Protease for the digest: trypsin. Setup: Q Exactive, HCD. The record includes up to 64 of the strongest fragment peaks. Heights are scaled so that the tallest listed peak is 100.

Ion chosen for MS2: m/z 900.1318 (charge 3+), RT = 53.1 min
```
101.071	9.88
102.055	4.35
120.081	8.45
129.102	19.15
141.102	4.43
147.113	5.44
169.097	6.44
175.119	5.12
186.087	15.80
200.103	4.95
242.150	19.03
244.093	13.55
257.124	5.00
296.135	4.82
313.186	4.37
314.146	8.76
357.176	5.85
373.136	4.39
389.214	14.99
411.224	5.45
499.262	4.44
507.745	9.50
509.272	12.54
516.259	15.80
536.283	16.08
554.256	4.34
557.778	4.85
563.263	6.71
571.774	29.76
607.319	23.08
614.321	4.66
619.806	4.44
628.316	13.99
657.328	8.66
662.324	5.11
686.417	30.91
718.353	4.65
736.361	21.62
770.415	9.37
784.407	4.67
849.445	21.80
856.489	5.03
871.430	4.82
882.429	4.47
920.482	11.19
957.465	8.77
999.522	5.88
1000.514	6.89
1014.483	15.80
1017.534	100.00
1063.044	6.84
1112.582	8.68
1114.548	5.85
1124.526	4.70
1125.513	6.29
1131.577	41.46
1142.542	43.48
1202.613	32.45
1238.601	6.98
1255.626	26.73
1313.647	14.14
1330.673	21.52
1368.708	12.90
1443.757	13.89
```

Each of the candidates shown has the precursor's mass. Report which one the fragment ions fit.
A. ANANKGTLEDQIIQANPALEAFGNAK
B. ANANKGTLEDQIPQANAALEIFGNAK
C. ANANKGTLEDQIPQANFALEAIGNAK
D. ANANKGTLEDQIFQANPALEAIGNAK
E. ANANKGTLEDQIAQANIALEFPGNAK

A

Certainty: 0.99
Explained peaks: 101.071 = Q immonium | 102.055 = E immonium | 120.081 = F immonium | 129.102 = y1-H2O | 141.102 = int. PA-CO | 147.113 = y1 | 169.097 = int. PA | 186.087 = b2 | 200.103 = int. QA | 242.150 = int. QI | 244.093 = int. DQ | 257.124 = b3 | 313.186 = int. IQA | 314.146 = int. QAN | 357.176 = int. DQI | 373.136 = int. EDQ | 389.214 = y4 | 411.224 = int. PALE | 499.262 = b5 | 507.745 = b10 2+ | 509.272 = y10 2+ | 536.283 = y5 | 557.778 = y11-NH3 2+ | 563.263 = b11-NH3 2+ | 571.774 = b11 2+ | 607.319 = y6 | 619.806 = b12-NH3 2+ | 628.316 = b12 2+ | 657.328 = b7 | 718.353 = y7-H2O | 736.361 = y7 | 770.415 = b8 | 784.407 = b15 2+ | 849.445 = y8 | 882.429 = b9-NH3 | 920.482 = y9 | 999.522 = y10-H2O | 1000.514 = y10-NH3 | 1014.483 = b10 | 1017.534 = y10 | 1063.044 = y20-H2O 2+ | 1114.548 = y11-NH3 | 1124.526 = b11-H2O | 1125.513 = b11-NH3 | 1131.577 = y11 | 1142.542 = b11 | 1202.613 = y12 | 1238.601 = b12-NH3 | 1255.626 = b12 | 1313.647 = y13-NH3 | 1330.673 = y13 | 1368.708 = b13 | 1443.757 = y14